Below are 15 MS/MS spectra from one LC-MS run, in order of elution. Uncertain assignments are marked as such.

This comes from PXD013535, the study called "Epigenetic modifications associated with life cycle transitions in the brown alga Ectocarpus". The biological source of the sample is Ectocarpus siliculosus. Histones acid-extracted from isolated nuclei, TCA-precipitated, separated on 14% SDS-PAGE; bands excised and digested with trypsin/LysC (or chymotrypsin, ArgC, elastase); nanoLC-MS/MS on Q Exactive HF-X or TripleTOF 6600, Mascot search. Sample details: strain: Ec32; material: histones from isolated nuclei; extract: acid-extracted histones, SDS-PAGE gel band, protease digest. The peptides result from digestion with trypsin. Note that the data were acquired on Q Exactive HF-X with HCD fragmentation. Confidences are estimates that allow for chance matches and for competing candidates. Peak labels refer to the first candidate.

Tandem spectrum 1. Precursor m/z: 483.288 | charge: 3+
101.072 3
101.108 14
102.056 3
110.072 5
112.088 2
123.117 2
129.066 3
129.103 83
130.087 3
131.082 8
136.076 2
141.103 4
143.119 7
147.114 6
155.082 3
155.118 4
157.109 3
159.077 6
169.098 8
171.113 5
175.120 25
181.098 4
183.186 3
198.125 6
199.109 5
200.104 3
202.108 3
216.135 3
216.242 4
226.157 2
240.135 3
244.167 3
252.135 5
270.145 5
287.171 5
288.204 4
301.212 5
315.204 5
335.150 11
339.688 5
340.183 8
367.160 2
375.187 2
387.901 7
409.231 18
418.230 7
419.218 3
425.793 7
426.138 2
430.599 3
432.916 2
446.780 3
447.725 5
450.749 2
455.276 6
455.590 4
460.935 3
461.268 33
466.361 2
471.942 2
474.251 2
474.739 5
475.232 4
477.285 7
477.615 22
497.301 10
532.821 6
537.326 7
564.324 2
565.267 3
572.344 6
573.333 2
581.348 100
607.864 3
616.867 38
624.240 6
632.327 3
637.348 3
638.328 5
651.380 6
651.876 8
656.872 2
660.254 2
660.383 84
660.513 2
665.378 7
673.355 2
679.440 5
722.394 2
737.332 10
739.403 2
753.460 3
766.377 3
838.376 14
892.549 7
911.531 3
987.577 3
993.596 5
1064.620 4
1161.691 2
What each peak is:
y1 +R 175.120
y3 +PH 409.231
y4 +K 537.326
y5 +K[Methyl] 679.440
y8 +GGV 892.549
y8^2+ 446.780
y9 +T 993.596
y9^2+ 497.301
y10^2+ +A 532.821
y11 +P 1161.691
y11^2+ 581.348
y11^3+ 387.901
y12^2+ +A 616.867
y13^2+ +S 660.383
b2 +KS 216.135
b3 +A 287.171
b10 911.531
y1-H2O 157.109
y11-H2O^2+ 572.344
y12-H2O^2+ 607.864
y13-H2O^2+ 651.380
y13-NH3^2+ 651.876
b2-H2O 198.125
b2-NH3 199.109
b3-NH3 270.145
a1 101.108
precursor-H2O^3+ 477.285
precursor-NH3^3+ 477.615
int(SA-CO) 131.082
int(AP-CO) 141.103
int(SA) 159.077
int(AP) 169.098
int(KP) 226.157
int(APA) 240.135
Imm-H 110.072
Imm-R-NH3 112.088
Candidates: {"KSAPATGGVK[Methyl]KPHR": "98%"}

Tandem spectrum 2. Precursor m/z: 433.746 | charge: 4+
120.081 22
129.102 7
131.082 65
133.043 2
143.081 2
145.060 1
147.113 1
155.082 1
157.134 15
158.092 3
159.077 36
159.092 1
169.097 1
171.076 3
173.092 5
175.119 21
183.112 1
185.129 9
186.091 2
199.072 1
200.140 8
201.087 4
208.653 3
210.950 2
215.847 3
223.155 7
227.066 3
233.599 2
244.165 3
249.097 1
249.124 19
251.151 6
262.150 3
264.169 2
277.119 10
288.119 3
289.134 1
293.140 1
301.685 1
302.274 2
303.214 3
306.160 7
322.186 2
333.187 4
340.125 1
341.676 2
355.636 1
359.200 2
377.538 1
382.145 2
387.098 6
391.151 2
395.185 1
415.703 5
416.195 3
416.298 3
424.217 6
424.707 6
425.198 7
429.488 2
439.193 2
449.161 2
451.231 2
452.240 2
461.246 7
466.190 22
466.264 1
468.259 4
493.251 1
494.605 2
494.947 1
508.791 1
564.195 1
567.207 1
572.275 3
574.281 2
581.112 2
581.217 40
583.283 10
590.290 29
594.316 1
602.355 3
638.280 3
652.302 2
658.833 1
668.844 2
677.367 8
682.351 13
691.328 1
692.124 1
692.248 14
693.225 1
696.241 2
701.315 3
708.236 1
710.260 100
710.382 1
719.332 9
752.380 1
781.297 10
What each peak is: nothing assigned
Candidates: none found

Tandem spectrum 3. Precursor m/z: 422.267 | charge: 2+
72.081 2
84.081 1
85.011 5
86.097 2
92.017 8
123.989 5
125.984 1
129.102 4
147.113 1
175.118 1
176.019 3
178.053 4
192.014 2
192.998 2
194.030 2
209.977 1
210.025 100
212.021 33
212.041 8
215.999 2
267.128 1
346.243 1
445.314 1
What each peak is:
y1 +K 147.113
y3 +AK 346.243
y4 +V 445.314
y1-H2O 129.102
Imm-V 72.081
Imm-K-NH3 84.081
Imm-L/I 86.097
Candidates: {"EGVLVAKK": "65%", "something unlisted": "35%"}

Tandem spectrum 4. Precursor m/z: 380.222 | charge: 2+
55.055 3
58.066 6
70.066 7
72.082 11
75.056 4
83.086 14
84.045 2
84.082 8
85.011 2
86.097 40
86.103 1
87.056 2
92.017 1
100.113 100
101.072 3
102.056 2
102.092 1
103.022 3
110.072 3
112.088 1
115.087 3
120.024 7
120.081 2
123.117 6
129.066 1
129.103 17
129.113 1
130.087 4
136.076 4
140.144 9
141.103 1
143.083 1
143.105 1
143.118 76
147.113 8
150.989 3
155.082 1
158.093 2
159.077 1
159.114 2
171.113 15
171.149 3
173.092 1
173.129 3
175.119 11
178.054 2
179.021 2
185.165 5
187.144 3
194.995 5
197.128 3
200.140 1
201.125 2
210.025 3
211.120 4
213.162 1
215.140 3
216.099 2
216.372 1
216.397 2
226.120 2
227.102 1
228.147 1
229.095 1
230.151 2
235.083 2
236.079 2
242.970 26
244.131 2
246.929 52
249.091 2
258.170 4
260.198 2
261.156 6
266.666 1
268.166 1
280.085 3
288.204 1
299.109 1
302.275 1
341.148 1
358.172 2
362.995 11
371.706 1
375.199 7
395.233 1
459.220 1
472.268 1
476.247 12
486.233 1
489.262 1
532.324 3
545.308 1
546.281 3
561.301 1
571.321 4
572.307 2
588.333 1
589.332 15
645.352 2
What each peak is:
y1 +K 147.113
y2 +N 261.156
y3 +N 375.199
y4 +T 476.247
y5 +L 589.332
b2 +GI 171.113
y1-H2O 129.103
y1-NH3 130.087
y2-NH3 244.131
y3-NH3 358.172
y4-NH3 459.220
y5-H2O 571.321
y5-NH3 572.307
a2 143.118
precursor-NH3^2+ 371.706
Imm-K-NH3 84.082
Imm-L/I 86.097
Imm-N 87.056
Candidates: {"GILTNNK": "85%", "something unlisted": "15%"}

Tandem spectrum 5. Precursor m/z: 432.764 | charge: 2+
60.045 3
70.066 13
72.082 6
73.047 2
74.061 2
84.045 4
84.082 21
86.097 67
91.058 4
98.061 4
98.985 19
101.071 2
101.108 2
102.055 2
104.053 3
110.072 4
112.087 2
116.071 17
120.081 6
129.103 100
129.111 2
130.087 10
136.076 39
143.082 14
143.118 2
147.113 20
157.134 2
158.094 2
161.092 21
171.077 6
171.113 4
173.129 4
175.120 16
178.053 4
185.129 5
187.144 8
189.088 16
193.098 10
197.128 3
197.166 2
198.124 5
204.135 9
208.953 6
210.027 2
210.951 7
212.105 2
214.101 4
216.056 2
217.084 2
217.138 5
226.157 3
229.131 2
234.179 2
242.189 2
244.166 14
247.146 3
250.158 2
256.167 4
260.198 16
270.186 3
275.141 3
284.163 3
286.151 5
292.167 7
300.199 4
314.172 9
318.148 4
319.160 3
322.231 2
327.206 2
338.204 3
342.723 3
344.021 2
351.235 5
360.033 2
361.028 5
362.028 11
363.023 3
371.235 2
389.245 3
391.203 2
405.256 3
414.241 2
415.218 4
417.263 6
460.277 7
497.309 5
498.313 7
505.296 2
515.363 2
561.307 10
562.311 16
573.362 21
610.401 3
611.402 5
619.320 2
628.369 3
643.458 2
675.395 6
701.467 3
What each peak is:
y1 +K 147.113
y2 +L 260.198
y3 +E 389.245
y4 +A 460.277
y5 +L 573.362
y6 +K 701.467
y6^2+ 351.235
b2 +YK 292.167
b3 +L 405.256
y1-H2O 129.103
y1-NH3 130.087
y2-H2O 242.189
y3-H2O 371.235
y6-NH3^2+ 342.723
b2-NH3 275.141
int(LAE) 314.172
Imm-E-H2O 84.045
Imm-K-NH3 84.082
Imm-L/I 86.097
Imm-K 101.108
Imm-E 102.055
Imm-Y 136.076
Candidates: {"YKLAELK": "85%", "something unlisted": "15%"}

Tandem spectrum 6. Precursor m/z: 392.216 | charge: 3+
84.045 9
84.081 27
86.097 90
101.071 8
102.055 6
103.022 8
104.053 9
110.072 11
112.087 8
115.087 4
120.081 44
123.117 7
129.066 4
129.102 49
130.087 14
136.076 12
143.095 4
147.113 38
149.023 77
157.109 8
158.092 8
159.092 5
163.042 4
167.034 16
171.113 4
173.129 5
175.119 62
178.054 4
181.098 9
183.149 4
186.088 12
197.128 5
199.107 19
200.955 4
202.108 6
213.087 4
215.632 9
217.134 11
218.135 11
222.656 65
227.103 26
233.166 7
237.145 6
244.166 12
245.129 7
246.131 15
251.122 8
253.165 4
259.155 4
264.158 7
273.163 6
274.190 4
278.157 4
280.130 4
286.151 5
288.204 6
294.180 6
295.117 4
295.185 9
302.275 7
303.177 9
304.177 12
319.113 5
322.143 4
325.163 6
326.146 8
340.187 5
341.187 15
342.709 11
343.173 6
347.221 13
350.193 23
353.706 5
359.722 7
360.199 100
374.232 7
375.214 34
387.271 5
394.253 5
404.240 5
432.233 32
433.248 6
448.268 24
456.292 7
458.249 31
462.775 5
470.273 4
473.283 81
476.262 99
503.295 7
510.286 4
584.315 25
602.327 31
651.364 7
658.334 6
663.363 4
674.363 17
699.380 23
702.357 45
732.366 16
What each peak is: nothing assigned
Candidates: none found

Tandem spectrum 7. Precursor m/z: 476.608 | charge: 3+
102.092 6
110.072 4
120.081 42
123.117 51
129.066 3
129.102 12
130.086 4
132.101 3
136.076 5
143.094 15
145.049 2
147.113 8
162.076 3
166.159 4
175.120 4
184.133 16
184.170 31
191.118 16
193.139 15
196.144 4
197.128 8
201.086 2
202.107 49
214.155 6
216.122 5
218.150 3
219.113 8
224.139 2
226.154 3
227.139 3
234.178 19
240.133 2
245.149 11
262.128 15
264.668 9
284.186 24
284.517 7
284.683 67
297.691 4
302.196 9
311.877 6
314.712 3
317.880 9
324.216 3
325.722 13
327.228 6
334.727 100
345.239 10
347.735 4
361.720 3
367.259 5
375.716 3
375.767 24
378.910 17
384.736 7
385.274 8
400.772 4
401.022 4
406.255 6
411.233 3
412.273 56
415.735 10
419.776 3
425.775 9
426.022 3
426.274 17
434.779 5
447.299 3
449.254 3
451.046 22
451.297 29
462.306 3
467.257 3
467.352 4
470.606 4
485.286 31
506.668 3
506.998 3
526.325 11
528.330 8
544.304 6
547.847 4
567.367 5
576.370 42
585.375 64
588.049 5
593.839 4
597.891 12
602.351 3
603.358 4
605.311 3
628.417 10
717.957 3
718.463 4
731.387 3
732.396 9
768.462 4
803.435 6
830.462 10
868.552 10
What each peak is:
y1 +K 147.113
y5 605.311
y7 +PK 830.462
y7^2+ 415.735
y10^2+ +GSI 544.304
y11^2+ +V 593.839
y1-H2O 129.102
y1-NH3 130.086
b2-H2O 224.139
b5-H2O 467.257
a2 214.155
precursor-H2O^3+ 470.606
Candidates: {"QIVGSIPKSEIEK": "40%", "something unlisted": "60%"}

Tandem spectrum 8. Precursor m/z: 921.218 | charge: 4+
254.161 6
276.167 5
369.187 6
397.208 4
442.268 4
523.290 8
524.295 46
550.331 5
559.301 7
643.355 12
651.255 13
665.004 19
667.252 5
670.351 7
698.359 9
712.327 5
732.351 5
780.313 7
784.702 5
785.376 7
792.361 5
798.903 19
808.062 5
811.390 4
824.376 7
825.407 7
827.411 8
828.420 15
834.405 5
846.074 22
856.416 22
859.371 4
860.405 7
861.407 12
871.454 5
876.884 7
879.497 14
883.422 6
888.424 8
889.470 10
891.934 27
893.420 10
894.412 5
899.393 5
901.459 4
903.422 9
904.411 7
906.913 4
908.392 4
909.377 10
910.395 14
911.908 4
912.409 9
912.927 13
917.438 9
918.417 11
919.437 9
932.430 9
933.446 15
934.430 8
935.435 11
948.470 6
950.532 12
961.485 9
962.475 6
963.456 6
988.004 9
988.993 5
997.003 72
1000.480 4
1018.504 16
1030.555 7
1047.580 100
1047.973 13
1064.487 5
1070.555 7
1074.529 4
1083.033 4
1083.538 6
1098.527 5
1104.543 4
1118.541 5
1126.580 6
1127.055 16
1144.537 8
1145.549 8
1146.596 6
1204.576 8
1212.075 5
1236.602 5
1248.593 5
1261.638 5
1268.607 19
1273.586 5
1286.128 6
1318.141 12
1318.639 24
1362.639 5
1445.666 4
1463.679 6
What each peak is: nothing assigned
Candidates: unassigned

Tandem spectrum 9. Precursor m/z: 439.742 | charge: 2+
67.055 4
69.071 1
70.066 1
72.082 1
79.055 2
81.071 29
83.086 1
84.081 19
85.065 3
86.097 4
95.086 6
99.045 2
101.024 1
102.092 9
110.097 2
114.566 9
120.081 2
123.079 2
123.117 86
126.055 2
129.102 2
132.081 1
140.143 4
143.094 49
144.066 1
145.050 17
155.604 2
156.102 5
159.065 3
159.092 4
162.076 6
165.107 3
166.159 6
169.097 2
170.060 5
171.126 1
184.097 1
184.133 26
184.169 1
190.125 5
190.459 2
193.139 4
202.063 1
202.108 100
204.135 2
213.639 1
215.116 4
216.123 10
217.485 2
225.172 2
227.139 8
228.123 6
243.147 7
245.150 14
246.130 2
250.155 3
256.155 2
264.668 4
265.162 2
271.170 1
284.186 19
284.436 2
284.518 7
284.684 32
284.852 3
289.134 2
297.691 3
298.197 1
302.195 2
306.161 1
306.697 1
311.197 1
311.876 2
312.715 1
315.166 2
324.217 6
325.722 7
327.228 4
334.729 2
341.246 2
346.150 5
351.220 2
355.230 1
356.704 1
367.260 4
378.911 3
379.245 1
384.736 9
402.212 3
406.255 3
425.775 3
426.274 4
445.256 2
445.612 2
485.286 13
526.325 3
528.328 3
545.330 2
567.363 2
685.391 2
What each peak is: nothing assigned
Candidates: unassigned

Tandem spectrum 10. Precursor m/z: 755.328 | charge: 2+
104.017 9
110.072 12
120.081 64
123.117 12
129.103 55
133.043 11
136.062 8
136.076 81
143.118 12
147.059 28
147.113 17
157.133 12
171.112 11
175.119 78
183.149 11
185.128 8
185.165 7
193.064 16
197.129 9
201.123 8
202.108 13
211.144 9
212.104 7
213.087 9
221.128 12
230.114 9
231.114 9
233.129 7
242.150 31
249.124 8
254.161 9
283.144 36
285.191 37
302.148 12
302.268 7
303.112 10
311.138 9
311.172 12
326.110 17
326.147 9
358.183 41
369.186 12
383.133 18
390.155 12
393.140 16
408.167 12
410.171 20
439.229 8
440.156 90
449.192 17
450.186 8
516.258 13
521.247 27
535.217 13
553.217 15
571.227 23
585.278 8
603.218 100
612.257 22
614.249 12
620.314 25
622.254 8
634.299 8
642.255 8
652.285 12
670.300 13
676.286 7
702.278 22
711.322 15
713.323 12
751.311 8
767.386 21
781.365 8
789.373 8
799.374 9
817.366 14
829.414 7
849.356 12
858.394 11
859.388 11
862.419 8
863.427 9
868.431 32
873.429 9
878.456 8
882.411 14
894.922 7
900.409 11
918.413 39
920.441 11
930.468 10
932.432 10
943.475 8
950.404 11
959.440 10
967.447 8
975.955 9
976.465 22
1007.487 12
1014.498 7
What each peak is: nothing assigned
Candidates: unassigned

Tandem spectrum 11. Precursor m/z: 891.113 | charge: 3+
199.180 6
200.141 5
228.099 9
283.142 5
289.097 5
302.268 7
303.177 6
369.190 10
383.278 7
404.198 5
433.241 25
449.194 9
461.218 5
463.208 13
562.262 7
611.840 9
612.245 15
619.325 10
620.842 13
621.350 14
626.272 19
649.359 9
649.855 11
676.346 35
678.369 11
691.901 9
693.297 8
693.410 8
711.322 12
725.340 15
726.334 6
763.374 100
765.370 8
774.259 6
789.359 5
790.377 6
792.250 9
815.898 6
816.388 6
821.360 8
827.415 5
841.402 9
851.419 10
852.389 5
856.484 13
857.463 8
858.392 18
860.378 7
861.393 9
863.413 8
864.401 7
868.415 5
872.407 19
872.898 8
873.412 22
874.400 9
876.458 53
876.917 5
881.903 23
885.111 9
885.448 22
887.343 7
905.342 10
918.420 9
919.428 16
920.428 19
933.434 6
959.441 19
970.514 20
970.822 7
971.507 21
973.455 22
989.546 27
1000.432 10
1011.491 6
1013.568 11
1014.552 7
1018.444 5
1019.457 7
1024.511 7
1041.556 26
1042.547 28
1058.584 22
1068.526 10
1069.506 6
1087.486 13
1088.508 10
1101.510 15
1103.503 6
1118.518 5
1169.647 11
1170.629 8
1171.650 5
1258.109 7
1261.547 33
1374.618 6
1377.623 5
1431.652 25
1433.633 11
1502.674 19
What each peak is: nothing assigned
Candidates: unassigned

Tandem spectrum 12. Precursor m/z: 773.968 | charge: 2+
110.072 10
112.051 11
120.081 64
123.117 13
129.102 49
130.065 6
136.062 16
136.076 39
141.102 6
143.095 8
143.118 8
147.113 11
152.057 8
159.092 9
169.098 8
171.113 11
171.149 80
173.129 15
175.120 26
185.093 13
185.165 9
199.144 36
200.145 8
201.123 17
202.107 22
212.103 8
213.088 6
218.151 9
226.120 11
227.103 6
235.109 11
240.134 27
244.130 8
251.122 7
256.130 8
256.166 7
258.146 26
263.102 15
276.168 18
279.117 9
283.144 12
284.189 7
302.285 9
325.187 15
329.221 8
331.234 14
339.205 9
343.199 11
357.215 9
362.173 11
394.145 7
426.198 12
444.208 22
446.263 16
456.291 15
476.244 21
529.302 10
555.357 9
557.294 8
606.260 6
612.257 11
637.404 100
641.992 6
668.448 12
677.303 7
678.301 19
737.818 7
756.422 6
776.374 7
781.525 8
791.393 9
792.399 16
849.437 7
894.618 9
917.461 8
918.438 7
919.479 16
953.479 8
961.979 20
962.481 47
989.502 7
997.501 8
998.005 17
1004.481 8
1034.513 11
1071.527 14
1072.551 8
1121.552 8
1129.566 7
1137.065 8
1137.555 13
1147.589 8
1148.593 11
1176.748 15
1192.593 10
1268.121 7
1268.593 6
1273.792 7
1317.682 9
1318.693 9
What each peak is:
y1 +R 175.120
y4 +PAL 456.291
y5 +V 555.357
y6 +L 668.448
y7 +L 781.525
y8 +L 894.618
y11 +PNA 1176.748
y12 +P 1273.792
y12^2+ 637.404
b2-H2O 185.093
b3-H2O 256.130
Candidates: {"TTAPPNALLLVPALR": "90%"}
Likely interfering peptide: VVGSIVDFMFAPENHQAVIDKLSDAETR/4 at m/z 772.89, with b2 199.144, b3 256.166, y2 276.168, b4 343.199, y4 476.244, y6 678.301, y7 791.393, y8 919.479, y9 1034.513, y10 1147.589

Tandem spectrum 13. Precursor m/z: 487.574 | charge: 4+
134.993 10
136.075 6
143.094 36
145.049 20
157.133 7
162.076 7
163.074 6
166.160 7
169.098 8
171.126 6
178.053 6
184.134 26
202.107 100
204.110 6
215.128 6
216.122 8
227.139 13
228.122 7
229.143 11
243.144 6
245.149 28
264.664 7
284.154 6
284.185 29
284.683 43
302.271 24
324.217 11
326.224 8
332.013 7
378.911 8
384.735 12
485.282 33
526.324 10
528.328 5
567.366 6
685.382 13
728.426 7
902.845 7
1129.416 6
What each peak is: nothing assigned
Candidates: no confident match

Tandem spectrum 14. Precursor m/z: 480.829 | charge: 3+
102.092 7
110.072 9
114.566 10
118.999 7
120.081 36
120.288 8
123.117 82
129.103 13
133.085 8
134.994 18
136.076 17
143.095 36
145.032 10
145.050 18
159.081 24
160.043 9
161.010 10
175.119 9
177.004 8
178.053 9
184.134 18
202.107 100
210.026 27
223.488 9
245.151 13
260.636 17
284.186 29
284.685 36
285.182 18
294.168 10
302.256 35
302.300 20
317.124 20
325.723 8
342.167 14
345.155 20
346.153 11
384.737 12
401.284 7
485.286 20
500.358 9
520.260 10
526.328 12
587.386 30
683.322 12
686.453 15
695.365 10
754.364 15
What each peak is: nothing assigned
Candidates: not identified

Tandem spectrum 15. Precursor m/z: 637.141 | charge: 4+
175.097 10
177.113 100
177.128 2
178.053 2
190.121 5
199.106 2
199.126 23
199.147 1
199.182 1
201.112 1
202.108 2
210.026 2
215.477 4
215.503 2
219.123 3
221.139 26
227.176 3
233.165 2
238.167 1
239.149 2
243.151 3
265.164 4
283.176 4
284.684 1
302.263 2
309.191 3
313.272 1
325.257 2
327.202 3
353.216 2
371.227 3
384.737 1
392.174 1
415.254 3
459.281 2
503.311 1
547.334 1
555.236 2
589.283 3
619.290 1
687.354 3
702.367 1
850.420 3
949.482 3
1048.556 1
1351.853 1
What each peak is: nothing assigned
Candidates: no confident match